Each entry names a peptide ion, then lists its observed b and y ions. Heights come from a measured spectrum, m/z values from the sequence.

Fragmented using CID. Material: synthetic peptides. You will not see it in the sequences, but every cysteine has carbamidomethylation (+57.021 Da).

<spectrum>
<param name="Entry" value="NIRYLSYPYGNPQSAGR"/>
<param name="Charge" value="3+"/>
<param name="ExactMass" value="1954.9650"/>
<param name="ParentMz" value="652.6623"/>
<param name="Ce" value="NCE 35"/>
<mz_values>232.14 303.18 308.16 365.19 384.24 390.21 393.70 455.74 504.27 518.27 523.75 547.30 585.80 605.29 614.31 615.32 660.38 671.33 705.34 719.86 729.36 747.41 783.89 786.39 827.40 862.92 864.93 891.43 910.48 949.45 1046.50 1170.59 1227.62 1341.66</mz_values>
<intensity_values>3 3 22 6 2 13 3 8 17 5 100 2 12 24 18 64 9 29 3 3 18 14 9 30 6 6 7 3 84 10 20 3 3 6</intensity_values>
<annotation>"y2" "y3" "y6 2+" "y7 2+" "b3" "y4" "y8 2+" "b7 2+" "b8 2+" "y5" "y10 2+" "b4" "b9 2+" "y11 2+" "b10 2+" "y6" "b5" "b11 2+" "y13 2+" "b12 2+" "y7" "b6" "b13 2+" "y8" "b14 2+" "b15 2+" "y15 2+" "b16 2+" "b7" "y9" "y10" "b9" "b10" "b11"</annotation>
</spectrum>

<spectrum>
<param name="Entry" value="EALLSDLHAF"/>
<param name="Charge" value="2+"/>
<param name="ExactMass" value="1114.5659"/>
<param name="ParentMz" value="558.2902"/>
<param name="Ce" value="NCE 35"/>
<mz_values>166.09 201.09 237.12 301.65 314.17 345.17 374.18 401.71 427.26 440.23 458.25 475.75 487.27 493.77 514.29 602.29 629.31 689.33 742.40 802.41 879.46 915.49 950.49 986.53</mz_values>
<intensity_values>28 11 8 2 17 4 11 6 21 15 35 87 24 12 21 20 7 100 6 21 8 11 37 1</intensity_values>
<annotation>"y1" "b2" "y2" "y5 2+" "b3" "y6 2+" "y3" "y7 2+" "b4" "b8 2+" "y8 2+" "b9 2+" "y4" "y9 2+" "b5" "y5" "b6" "y6" "b7" "y7" "b8" "y8" "b9" "y9"</annotation>
</spectrum>

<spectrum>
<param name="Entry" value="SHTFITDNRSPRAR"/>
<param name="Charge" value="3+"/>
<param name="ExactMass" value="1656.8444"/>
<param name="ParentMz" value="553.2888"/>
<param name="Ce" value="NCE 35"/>
<mz_values>175.12 225.10 246.16 293.67 326.15 371.73 401.69 428.75 473.21 486.26 499.31 536.78 580.28 586.30 593.33 666.86 687.35 706.86 717.38 742.44 785.91 802.37</mz_values>
<intensity_values>2 36 3 2 7 2 2 85 4 4 3 13 2 9 12 66 10 2 100 7 3 16</intensity_values>
<annotation>"y1" "b2" "y2" "y5 2+" "b3" "y6 2+" "b7 2+" "y7 2+" "b4" "y8 2+" "y4" "y9 2+" "b10 2+" "b5" "y10 2+" "y11 2+" "b6" "b12 2+" "y12 2+" "y6" "y13 2+" "b7"</annotation>
</spectrum>

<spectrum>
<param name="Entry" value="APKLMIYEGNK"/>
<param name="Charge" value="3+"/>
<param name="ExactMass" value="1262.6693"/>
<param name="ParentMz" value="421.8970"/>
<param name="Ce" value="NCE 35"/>
<mz_values>147.11 169.10 224.11 271.16 297.19 305.65 318.18 327.70 362.19 409.24 410.28 447.22 473.76 502.27 541.32 548.30 559.29 596.82 610.28 654.40 723.37 817.46</mz_values>
<intensity_values>1 2 2 5 3 77 37 40 18 32 21 62 25 1 51 20 3 30 100 48 8 3</intensity_values>
<annotation>"y1" "b2" "y4 2+" "b5 2+" "b3" "y5 2+" "y3" "b6 2+" "y6 2+" "b7 2+" "b4" "y4" "b8 2+" "b9 2+" "b5" "y9 2+" "b10 2+" "y10 2+" "y5" "b6" "y6" "b7"</annotation>
</spectrum>

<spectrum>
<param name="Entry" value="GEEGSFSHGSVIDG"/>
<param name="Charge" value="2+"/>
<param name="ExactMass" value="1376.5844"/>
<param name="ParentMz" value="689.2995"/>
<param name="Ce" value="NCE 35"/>
<mz_values>304.15 316.11 373.14 403.22 460.17 537.73 547.27 594.27 596.27 607.24 651.78 660.79 771.36 831.33 888.35 918.43 975.38 1005.46 1062.49 1074.45 1187.53 1191.53</mz_values>
<intensity_values>10 3 1 3 2 23 2 68 9 5 100 3 10 5 4 8 14 3 8 65 36 3</intensity_values>
<annotation>"y3" "b3" "b4" "y4" "b5" "b11 2+" "y6" "b12 2+" "y12 2+" "b6" "b13 2+" "y13 2+" "y8" "b8" "b9" "y9" "b10" "y10" "y11" "b11" "b12" "y12"</annotation>
</spectrum>

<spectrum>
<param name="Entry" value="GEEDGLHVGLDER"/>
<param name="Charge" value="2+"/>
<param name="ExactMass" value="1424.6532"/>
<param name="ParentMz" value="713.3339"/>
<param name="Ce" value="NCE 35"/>
<mz_values>304.16 316.11 413.21 419.19 431.14 469.76 488.16 498.27 532.27 555.78 589.29 601.25 620.30 684.82 688.36 738.31 825.42 837.37 894.40 938.51 995.53 1007.48 1110.55 1122.51 1239.60 1251.55</mz_values>
<intensity_values>70 1 8 7 3 2 2 28 5 12 74 6 26 2 44 26 61 52 5 8 17 10 4 100 1 7</intensity_values>
<annotation>"y2" "b3" "y7 2+" "y3" "b4" "y8 2+" "b5" "y9 2+" "y4" "y10 2+" "y5" "b6" "y11 2+" "y12 2+" "y6" "b7" "y7" "b8" "b9" "y8" "y9" "b10" "y10" "b11" "y11" "b12"</annotation>
</spectrum>